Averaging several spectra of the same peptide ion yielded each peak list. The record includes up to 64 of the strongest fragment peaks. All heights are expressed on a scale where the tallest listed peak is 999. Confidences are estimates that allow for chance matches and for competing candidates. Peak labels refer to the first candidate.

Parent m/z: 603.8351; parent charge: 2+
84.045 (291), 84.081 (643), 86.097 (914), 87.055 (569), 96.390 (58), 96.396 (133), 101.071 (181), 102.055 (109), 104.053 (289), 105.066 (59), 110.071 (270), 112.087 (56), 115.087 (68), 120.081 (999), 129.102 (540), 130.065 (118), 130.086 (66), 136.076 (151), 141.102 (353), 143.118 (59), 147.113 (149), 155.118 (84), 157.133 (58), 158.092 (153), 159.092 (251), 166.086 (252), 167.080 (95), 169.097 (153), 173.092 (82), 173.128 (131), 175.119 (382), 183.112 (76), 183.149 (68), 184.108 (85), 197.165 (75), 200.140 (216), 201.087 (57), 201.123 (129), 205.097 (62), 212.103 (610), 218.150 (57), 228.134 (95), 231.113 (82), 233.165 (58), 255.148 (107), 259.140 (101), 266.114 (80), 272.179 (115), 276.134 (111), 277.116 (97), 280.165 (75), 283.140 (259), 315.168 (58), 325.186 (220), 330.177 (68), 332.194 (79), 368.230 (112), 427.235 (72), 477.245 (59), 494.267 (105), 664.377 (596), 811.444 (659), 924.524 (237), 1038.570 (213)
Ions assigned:
y1 +R 175.12
y4 +FAT 494.27
y6 +GL 664.38
y7 +F 811.44
y8 +L 924.52
y9 +N 1038.57
b2 +AP 169.10
b3 +N 283.14
y1-NH3 158.09
y2-NH3 259.14
y3-NH3 330.18
y4-NH3 477.25
b3-NH3 266.11
a2 141.10
a3 255.15
int AT 173.09
int PN-CO 184.11
int NL-CO 200.14
int FG 205.10
int PN 212.10
int NL 228.13
int PNL 325.19
int LFA 332.19
immonium L/I 86.10
immonium N 87.06
immonium R-NH3 112.09
immonium F 120.08
Sequence: APNLFGLFATR
Certainty: confident
Chemical formula: C57H87N15O14; Calculated monoisotopic mass: 1205.6557 Da; Bonds covered: 6 of 10; Residues whose order the peaks leave open: A1-P2, G6-L7, F8-T10

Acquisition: Organism of origin: Escherichia coli. These are HCD spectra.